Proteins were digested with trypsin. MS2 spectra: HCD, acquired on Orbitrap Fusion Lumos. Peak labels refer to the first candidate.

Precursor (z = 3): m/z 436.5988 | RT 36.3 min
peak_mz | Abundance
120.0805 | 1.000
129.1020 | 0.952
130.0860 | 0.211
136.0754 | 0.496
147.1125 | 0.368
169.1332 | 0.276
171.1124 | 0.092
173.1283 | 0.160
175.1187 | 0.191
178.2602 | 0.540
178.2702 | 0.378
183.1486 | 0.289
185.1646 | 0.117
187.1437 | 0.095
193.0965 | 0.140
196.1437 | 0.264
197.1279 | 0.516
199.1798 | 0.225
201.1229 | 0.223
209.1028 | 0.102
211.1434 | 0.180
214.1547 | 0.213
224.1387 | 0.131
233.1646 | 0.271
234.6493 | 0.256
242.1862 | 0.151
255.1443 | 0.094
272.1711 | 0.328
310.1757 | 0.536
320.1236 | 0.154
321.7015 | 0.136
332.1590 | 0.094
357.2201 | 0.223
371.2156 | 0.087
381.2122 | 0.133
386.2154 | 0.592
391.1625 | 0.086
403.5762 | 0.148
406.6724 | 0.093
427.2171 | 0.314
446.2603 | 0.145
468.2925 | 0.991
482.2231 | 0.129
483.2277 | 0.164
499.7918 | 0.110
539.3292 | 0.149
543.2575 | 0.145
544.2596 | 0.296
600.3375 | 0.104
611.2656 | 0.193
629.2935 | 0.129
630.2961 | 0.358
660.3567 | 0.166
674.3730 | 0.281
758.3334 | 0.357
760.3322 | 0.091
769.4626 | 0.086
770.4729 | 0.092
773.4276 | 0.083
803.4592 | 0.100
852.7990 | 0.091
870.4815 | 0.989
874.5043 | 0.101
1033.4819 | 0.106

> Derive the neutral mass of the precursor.
Mass (neutral) 1306.775 Da, computed as (m/z − 1.00728) × 3.

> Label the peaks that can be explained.
175.1187 y1; 272.1711 y2; 468.2925 y4; 234.6493 y4^2; 539.3292 y5; 773.4276 y7; 870.4815 y8; 499.7918 y9^2; 403.5762 y11^3; 197.1279 b2; 769.4626 b7; 255.1443 y2-17; 211.1434 b4-17^2; 169.1332 a2; 332.1590 int(PYA); 136.0754 Y immonium

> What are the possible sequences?
VPLKPYAAPVPR
Conf.: very high, 99%